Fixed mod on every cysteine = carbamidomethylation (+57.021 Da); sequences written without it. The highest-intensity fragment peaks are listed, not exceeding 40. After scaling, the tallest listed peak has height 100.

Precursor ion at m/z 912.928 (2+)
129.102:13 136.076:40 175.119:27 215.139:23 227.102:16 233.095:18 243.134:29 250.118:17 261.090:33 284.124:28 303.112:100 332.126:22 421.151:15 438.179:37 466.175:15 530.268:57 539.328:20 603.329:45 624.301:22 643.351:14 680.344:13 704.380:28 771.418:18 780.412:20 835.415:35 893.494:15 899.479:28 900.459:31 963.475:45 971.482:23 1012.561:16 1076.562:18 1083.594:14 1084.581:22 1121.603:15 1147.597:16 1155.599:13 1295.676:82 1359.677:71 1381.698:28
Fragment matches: 175.119: y1 +R; 603.329: y5; 704.380: y6 +T; 835.415: y7 +M; 963.475: y8 +Q; 1076.562: y9 +L; 1147.597: y10 +A; 1359.677: y12 +PD; 680.344: y12 2+; 303.112: b3 +MGN; 466.175: b4 +Y; 539.328: y5-CH4SO; 771.418: y7-CH4SO; 899.479: y8-CH4SO; 1012.561: y9-CH4SO; 530.268: y9-NH3 2+; 1083.594: y10-CH4SO; 1295.676: y12-CH4SO; 438.179: a4; 233.095: int. MT; 284.124: int. PDA; 136.076: immonium Y
Proposed sequence: MGNYPDALQMTPAM(ox)LR [0.99]
Mods: oxidation on M14
Elemental formula: C77H125N21O24S3
Monoisotopic mass: 1823.8368 Da
Share of listed intensity explained: 67%
Backbone bonds with an ion: 9 of 15
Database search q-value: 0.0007
Residues the ladder does not order: M1-N3, P5-D6, P12-L15

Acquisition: Sample conditions: organism: Metallosphaera javensis and Candidatus Micrarchaeota ARM-1; material: whole cells; treatment: co-culture with symbiont ARM-1. Digest: trypsin. The instrument was Orbitrap Exploris 480, and the fragmentation method was HCD.